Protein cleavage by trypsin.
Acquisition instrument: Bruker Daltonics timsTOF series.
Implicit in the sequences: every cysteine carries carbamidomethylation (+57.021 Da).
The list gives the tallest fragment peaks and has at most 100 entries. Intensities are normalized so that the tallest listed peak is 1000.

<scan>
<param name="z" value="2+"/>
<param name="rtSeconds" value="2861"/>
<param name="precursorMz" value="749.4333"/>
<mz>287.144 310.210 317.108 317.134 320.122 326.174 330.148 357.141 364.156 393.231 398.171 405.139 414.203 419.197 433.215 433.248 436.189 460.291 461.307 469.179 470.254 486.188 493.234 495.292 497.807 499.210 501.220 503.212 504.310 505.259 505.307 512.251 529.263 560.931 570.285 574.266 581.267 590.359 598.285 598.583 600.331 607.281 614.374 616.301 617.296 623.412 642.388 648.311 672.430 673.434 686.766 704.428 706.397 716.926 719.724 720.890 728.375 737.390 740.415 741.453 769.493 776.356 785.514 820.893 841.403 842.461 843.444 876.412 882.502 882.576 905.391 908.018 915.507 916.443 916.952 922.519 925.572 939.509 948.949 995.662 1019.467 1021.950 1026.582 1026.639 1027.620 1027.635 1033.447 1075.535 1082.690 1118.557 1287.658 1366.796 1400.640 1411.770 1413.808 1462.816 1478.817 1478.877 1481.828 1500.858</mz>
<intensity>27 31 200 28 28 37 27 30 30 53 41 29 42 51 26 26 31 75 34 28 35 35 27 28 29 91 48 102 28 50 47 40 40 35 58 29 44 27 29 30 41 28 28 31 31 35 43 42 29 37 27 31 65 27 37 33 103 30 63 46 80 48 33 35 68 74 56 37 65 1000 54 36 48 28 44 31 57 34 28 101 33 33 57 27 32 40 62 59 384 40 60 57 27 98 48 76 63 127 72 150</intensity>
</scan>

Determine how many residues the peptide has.
Residue count: 14.

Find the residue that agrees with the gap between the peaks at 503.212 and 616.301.
Delta = 113.089; match: leucine or isoleucine (L/I) (residue mass 113.084).

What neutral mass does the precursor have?
Mass (neutral) 1496.852 Da, computed as (m/z − 1.00728) × 2.

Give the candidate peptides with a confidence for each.
SNDVSLPILVLTAR - almost certain, 99%

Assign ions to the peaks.
- 460.291: y4+
- 672.430: y6+
- 785.514: y7+
- 882.576: y8+
- 995.662: y9+
- 1082.690: y10+
- 317.108: b3+
- 503.212: b5+
- 616.301: b6+
- 939.509: b9+
- 398.171: b4-H2O+
- 486.188: b5-NH3+
- 598.285: b6-H2O+

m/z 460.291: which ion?
m/z 460.291 is identified as y4+, representing the last 4 residues (LTAR), charge 1+.

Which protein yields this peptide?
Transcriptional regulatory protein PhoP (phoP, Q8X738, Escherichia coli), residues 68 to 81.

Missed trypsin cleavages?
The peptide contains none.

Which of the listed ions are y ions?
y4, y6, y7, y8, y9 and y10.